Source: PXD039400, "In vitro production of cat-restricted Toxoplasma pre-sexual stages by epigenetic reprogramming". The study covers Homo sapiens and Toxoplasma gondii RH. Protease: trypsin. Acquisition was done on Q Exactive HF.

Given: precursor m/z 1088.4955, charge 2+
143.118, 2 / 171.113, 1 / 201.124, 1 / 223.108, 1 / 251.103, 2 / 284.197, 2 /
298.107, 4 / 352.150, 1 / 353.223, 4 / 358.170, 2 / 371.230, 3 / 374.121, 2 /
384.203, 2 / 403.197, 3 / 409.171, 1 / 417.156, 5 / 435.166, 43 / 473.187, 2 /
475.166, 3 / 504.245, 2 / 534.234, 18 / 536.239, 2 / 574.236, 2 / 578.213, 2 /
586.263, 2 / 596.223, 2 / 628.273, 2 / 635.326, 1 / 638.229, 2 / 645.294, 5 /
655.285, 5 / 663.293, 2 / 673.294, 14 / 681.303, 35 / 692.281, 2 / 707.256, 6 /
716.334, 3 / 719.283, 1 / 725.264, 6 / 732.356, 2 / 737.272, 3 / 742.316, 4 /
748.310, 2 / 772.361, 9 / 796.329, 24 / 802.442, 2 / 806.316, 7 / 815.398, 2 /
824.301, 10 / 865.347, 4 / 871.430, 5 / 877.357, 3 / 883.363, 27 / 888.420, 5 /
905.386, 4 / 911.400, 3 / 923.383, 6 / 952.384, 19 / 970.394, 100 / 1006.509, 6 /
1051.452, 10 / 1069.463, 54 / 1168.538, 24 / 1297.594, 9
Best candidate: GIISYTDEEVVSSDFVHC[Trioxidation]K (confidence 80%)
Observed mass: 2174.976 Da
Assignments:
143.12 a2
171.11 b2
201.12 internal IS
223.11 internal SY-CO
251.10 internal SY
284.20 b3
298.11 y2
352.15 internal SYT
353.22 b4-H2O
371.23 b4
374.12 internal DEE
384.20 internal FVH
417.16 y3-H2O
435.17 y3
473.19 internal DEEV
475.17 internal TDEE
534.23 y4
681.30 y5
732.36 b7-H2O
796.33 y6
865.35 y7-H2O
883.36 y7
952.38 y8-H2O
970.39 y8
1051.45 y9-H2O
1069.46 y9
1168.54 y10